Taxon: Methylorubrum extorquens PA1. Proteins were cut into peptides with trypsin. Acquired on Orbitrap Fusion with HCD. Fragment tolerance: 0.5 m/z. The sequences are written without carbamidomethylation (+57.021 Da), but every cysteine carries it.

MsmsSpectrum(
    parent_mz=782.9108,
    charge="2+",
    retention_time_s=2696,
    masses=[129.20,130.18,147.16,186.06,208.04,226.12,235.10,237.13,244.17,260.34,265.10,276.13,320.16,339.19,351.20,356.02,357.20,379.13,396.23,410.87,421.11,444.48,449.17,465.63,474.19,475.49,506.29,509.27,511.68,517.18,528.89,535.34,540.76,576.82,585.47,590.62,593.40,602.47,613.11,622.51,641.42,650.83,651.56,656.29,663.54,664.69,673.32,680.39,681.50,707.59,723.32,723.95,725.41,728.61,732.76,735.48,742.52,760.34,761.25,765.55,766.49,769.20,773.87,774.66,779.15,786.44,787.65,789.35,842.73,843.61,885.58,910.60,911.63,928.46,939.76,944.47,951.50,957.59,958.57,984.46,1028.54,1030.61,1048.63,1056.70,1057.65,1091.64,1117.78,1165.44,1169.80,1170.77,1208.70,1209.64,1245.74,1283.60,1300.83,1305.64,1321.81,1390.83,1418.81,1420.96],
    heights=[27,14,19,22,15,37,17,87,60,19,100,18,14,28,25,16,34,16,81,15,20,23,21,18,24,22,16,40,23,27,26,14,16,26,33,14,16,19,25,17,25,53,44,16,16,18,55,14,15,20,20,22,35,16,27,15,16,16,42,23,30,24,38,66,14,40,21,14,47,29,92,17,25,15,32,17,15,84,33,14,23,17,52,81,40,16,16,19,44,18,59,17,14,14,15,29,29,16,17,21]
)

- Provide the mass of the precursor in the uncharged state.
  Using (m/z − 1.00728) × 2, the mass is 1563.807 Da.

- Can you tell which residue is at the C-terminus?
  R (arginine).

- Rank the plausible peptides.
  1. DKLCYVIAQPTTR	high

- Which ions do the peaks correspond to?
  b2-H2O: 226.12
b2: 244.17
y2: 276.13
b3-H2O: 339.19
b3: 357.20
y4: 474.19
b4: 517.18
y5: 602.47
y6: 673.32
b5: 680.39
y12++: 725.41
precursor-H2O++: 773.87
y7: 786.44
y8: 885.58
y9-H2O: 1030.61
y9: 1048.63
b9: 1091.64
y10: 1208.70
y10 M+1: 1209.64
y11: 1321.81
b12: 1390.83

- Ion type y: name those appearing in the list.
  y2, y4, y5, y6, y7, y8, y9, y10, y11 and y12.

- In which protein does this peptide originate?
  Invasion associated locus b family protein (KEC54_18135, A0AAX3WA76), residues 92 to 104; number of other genes with the same peptide: 1.